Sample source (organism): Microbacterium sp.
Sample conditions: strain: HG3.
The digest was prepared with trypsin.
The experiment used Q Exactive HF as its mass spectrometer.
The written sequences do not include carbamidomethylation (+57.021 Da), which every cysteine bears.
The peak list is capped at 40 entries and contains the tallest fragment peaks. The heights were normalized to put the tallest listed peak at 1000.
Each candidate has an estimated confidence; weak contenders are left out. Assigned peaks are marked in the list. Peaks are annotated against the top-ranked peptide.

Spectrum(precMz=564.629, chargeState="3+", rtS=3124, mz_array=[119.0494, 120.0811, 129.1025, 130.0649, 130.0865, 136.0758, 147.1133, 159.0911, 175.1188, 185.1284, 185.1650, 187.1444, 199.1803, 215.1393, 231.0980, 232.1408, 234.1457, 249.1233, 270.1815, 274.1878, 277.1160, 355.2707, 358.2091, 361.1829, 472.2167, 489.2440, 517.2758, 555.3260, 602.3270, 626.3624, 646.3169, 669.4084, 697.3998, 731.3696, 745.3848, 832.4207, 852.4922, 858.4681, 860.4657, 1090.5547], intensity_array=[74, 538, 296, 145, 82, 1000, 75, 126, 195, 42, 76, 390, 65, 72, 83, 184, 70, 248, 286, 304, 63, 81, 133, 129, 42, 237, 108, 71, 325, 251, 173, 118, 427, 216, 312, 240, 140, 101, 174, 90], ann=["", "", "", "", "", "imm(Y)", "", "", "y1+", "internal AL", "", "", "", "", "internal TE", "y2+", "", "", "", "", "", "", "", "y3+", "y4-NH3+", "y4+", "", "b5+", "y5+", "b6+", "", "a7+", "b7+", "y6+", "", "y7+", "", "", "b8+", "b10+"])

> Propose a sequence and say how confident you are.
1. DRVALAAYTEIQEGR (prob. 0.99)

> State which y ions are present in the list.
y1, y2, y3, y4, y5, y6 and y7.

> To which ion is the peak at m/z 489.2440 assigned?
Peak m/z 489.2440 -> y4+: the last 4 residues (QEGR), charge 1+.

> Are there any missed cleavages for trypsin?
Number missed: 1, directly after R2.